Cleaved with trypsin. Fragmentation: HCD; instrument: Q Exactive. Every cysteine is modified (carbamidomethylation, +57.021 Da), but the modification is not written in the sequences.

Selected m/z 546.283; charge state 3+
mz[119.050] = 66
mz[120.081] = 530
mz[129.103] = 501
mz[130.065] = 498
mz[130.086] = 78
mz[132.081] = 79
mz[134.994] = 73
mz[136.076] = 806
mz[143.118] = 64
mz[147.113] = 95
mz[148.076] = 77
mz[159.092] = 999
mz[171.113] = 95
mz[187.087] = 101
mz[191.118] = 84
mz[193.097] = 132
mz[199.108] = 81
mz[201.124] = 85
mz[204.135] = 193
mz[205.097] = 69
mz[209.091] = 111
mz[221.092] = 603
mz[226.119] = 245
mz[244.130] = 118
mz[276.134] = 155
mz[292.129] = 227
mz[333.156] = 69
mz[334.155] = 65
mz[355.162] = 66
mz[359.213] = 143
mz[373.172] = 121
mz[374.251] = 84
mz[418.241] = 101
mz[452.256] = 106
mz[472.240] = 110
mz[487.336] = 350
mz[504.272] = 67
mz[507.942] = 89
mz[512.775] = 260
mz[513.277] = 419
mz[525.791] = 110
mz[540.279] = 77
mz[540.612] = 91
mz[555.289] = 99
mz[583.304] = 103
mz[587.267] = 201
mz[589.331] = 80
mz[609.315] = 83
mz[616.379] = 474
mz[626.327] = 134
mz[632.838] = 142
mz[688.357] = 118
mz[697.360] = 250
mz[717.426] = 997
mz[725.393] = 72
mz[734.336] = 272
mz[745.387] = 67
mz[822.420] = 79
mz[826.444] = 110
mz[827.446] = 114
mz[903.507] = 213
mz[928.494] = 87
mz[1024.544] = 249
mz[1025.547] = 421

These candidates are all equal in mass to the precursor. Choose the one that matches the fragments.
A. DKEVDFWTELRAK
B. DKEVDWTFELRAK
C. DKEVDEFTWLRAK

A, DKEVDFWTELRAK. b and y ions that find a matching peak: 18 for A, 13 for B and 12 for C.

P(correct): 99%
Peak assignments: 120.081 -> Imm-F; 129.103 -> y1-18; 130.086 -> y1-17; 147.113 -> y1; 159.092 -> Imm-W; 187.087 -> b3^2; 201.124 -> y2-17; 226.119 -> b2-18; 244.130 -> b2; 334.155 -> int FW; 355.162 -> b3-18; 359.213 -> y6^2; 373.172 -> b3; 374.251 -> y3; 452.256 -> y7^2; 472.240 -> b4; 487.336 -> y4; 507.942 -> y12^3; 525.791 -> y8^2; 540.279 -> prec-18^3; 540.612 -> prec-17^3; 583.304 -> y9^2; 587.267 -> b5; 616.379 -> y5; 632.838 -> y10^2; 688.357 -> y11-18^2; 697.360 -> y11^2; 717.426 -> y6; 734.336 -> b6; 903.507 -> y7
Looks chimeric with: YGAFGLPTTVAHVDGK, 3+, precursor 544.95. Ions: 204.135 -> y2; 221.092 -> b2; 292.129 -> b3; 555.289 -> y5; 626.327 -> y6; 725.393 -> y7; 826.444 -> y8; 1024.544 -> y10